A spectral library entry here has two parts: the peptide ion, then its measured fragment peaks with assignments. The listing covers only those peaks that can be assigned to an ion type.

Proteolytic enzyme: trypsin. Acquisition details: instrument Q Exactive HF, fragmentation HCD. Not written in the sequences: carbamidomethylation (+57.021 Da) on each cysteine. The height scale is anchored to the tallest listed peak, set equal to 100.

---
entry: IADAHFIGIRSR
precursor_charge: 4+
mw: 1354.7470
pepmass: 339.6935
mzs: [110.072,112.087,120.081,157.134,159.077,175.119,181.110,187.072,209.104,257.139,262.151,285.135,294.683,324.130,329.195,351.225,352.874,391.217,414.898,424.759,493.288,528.808,571.330,586.321,588.358,684.416,701.446,831.478,848.510]
intensities: [94,12,57,7,12,26,8,18,32,11,6,13,9,16,91,39,22,17,9,100,14,13,20,13,11,14,11,12,9]
ion: ["Imm-H","Imm-R-NH3","Imm-F","a_2","int(AD-CO)","y_1","int(AH-CO)","int(AD)","int(AH)","int(HF-CO)","y_2","int(HF)","y_5²⁺","int(DAH)","y_8³⁺","y_6²⁺","y_9³⁺","y_10³⁺","y_11³⁺","y_7²⁺","y_8²⁺","y_9²⁺","y_5-NH3","y_10²⁺","y_5","y_6-NH3","y_6","y_7-NH3","y_7"]
Estimated probability: 0.99